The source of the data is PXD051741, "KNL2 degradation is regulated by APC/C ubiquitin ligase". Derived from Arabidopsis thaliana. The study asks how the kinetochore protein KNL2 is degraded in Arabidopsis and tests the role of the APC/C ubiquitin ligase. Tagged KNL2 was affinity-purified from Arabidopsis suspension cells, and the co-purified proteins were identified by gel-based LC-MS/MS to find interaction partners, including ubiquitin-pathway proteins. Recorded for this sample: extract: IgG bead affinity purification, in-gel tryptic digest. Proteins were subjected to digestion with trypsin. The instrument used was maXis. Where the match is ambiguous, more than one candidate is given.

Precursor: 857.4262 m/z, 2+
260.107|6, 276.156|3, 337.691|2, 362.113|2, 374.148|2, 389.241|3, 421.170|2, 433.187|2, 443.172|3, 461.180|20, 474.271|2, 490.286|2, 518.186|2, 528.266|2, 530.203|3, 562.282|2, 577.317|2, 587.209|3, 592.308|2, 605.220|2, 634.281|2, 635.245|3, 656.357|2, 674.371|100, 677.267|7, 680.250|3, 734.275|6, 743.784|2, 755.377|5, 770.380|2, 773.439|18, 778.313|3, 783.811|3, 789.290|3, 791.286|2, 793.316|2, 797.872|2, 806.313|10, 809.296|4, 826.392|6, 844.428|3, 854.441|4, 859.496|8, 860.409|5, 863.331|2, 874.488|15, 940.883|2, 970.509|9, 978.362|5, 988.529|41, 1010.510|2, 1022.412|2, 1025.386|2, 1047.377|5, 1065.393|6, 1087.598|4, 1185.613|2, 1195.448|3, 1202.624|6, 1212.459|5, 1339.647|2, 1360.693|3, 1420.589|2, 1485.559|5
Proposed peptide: LGGFVDDGVVYGQLM(ox)K
Conf.: highly likely, 90%
Competing matches: none in contention
Formula: C77H120N18O24S; Calculated mass: 1712.8444 Da; Mass error: -3.8 ppm; Backbone bonds with an ion: 5 of 15; Stretches of unproven order: L1-F4, D6-V9, G12-K16
Peak identities: y6 755.377, b9 860.409, y7 854.441, y5 592.308, b5 474.271, y12 1339.647